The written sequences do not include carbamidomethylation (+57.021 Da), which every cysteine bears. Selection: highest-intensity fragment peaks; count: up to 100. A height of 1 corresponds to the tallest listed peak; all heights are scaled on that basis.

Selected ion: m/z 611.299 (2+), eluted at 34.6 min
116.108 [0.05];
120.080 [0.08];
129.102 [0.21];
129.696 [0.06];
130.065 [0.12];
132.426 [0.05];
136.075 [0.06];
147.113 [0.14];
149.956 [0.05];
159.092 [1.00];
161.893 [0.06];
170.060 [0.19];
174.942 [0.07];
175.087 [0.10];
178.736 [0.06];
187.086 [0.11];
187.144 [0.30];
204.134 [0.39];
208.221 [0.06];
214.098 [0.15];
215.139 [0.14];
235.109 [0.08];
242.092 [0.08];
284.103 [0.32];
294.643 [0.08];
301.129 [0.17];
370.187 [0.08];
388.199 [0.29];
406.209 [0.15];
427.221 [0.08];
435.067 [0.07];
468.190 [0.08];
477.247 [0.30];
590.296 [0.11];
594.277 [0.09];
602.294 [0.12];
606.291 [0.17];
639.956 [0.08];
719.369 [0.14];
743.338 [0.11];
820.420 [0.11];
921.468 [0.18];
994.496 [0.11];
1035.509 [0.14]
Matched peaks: y1-H2O+ 129.10 | y1+ 147.11 | Imm-W 159.09 | int TL-CO 187.14 | y2+ 204.13 | int TL 215.14 | b2-NH3+ 284.10 | y5-H2O++ 294.64 | b2+ 301.13 | y3-H2O+ 388.20 | y3+ 406.21 | y4+ 477.25 | precursor-H2O++ 602.29 | y5+ 606.29 | y6+ 719.37 | y7+ 820.42 | y8+ 921.47 | y9+ 1035.51
Candidate sequences:
1. WNTTLEAW(ox)GK: 90%
Share of listed intensity explained: 66%
Bond coverage: 9 of 9
Protein match: Uncharacterized protein (Fjoh_3246, A5FEV3)
Residues: 1579-1588

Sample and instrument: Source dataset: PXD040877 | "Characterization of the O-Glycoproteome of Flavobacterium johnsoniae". The sample under study is from Flavobacterium johnsoniae UW101. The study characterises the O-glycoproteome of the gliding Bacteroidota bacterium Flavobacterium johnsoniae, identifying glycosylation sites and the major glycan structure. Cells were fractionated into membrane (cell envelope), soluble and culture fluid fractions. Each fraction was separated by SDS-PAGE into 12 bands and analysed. Sample details: strain: UW101; extract: SDS-PAGE gel bands, trypsin digest. The enzyme used for digestion was trypsin. Mass spectrometer used: Orbitrap Fusion Lumos.